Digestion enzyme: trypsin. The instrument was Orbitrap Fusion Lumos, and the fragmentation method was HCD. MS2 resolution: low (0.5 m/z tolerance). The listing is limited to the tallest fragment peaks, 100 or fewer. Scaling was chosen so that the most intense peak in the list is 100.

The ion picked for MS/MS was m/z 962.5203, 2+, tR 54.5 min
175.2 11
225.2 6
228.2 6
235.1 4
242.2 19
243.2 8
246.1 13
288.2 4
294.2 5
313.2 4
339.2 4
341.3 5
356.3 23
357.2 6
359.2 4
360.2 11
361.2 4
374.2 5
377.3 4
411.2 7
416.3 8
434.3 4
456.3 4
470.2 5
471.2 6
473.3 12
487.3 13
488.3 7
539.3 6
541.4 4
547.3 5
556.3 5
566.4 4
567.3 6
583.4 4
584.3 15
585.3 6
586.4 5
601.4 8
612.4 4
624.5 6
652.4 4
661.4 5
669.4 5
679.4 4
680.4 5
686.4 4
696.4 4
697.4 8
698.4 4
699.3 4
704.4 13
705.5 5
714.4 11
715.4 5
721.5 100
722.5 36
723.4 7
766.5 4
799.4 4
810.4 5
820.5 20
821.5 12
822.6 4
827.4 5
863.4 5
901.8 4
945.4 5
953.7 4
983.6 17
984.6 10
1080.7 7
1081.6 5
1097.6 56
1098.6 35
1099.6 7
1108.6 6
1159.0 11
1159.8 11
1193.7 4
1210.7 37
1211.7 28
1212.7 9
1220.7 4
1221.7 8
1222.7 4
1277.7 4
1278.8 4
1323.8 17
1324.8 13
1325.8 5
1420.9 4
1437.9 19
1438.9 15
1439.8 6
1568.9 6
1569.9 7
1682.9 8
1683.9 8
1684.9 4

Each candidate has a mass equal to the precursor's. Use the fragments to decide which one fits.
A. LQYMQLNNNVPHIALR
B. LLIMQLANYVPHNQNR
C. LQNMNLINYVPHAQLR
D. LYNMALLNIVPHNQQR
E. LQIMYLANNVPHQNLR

The answer is C.

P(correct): 0.99
Identified fragments: [(175.2, "y1"), (225.2, "b2-NH3"), (242.2, "b2"), (288.2, "y2"), (339.2, "b3-NH3"), (356.3, "b3"), (357.2, "b3 13C"), (416.3, "y3"), (470.2, "b4-NH3"), (487.3, "b4 or y4"), (583.4, "b5-H2O"), (584.3, "b5-NH3"), (585.3, "b5-NH3 13C"), (601.4, "b5"), (624.5, "y5"), (686.4, "a6"), (696.4, "b6-H2O"), (697.4, "b6-NH3"), (698.4, "b6-NH3 13C"), (704.4, "y6-NH3"), (705.5, "y6-NH3 13C"), (714.4, "b6"), (715.4, "b6 13C"), (721.5, "y6"), (722.5, "y6 13C"), (810.4, "b7-NH3"), (820.5, "y7"), (821.5, "y7 13C"), (827.4, "b7"), (983.6, "y8"), (984.6, "y8 13C"), (1080.7, "y9-NH3"), (1081.6, "y9-NH3 13C"), (1097.6, "y9"), (1098.6, "y9 13C"), (1193.7, "y10-NH3"), (1210.7, "y10"), (1211.7, "y10 13C"), (1323.8, "y11"), (1324.8, "y11 13C"), (1437.9, "y12"), (1438.9, "y12 13C"), (1568.9, "y13"), (1569.9, "y13 13C"), (1682.9, "y14"), (1683.9, "y14 13C")]